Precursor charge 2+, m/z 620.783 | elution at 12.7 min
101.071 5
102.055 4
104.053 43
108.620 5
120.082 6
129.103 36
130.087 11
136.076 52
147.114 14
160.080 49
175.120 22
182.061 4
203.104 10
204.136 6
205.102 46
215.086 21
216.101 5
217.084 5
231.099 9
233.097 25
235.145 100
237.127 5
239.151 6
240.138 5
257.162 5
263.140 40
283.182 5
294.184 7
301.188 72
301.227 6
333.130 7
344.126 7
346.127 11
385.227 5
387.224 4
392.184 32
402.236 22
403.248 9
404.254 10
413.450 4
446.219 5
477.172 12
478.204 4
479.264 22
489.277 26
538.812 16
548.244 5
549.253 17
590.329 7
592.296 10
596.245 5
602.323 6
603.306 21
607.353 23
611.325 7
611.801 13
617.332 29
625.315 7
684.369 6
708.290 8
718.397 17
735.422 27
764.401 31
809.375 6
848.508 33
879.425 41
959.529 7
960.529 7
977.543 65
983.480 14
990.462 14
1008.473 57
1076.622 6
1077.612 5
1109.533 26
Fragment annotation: 101.071 [imm Q], 102.055 [imm E], 104.053 [imm M], 120.082 [imm F], 129.103 [y1-H2O], 130.087 [y1-NH3], 147.114 [y1], 204.136 [y2], 205.102 [a2], 215.086 [b2-H2O], 233.097 [b2], 301.188 [y3], 344.126 [b3-H2O], 346.127 [internal-TED], 402.236 [y4], 477.172 [b4], 617.332 [y6], 764.401 [y7], 879.425 [y8], 990.462 [y9-H2O], 1008.473 [y9], 1109.533 [y10]
Candidate sequences:
- MTEDFSQTPGK (99%)
Molecular formula: C52H81N13O20S
Bond coverage: 9 of 10
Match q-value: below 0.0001
Taxon: Acididesulfobacillus acetoxydans
Order not fixed by the main ion series: S6-Q7

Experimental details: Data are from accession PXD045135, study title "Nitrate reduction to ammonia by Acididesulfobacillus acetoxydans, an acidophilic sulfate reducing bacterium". Taxon: Acididesulfobacillus acetoxydans. Acididesulfobacillus acetoxydans, an acidophilic sulfate reducer, was grown with nitrate or sulfate as electron acceptor to find enzymes of dissimilatory nitrate reduction to ammonium. Comparative proteomics of four biological replicates per condition was performed. Experimental condition: strain: DSM 29876; material: cells; medium: anoxic basal medium with glycerol and yeast extract; time: mid-exponential phase; treatment: nitrate as electron acceptor (20 mM nitrate). Protease for the digest: trypsin. Measured on Orbitrap Exploris 480 (HCD).